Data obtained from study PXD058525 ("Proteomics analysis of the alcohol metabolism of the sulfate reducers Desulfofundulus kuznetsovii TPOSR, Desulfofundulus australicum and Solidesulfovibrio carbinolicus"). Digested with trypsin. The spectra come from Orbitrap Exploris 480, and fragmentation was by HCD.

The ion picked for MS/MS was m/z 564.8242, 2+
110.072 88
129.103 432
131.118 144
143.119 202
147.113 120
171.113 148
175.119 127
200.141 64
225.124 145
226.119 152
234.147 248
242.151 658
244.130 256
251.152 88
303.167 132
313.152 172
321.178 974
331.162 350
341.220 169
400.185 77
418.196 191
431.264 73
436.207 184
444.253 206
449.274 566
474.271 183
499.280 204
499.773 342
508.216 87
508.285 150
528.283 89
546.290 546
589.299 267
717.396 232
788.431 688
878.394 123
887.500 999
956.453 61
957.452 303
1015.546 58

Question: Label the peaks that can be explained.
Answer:
175.12	y1+
474.27	y4+
589.30	y5+
717.40	y6+
788.43	y7+
887.50	y8+
444.25	y8++
1015.55	y9+
508.29	y9++
242.15	b2+
341.22	b3+
499.28	y9-H2O++
499.77	y9-NH3++
225.12	b2-NH3+
143.12	internal VA-CO
171.11	internal VA
200.14	internal AK
244.13	internal KD

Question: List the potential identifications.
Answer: IQVAKDAVER
Assignment confidence: 99%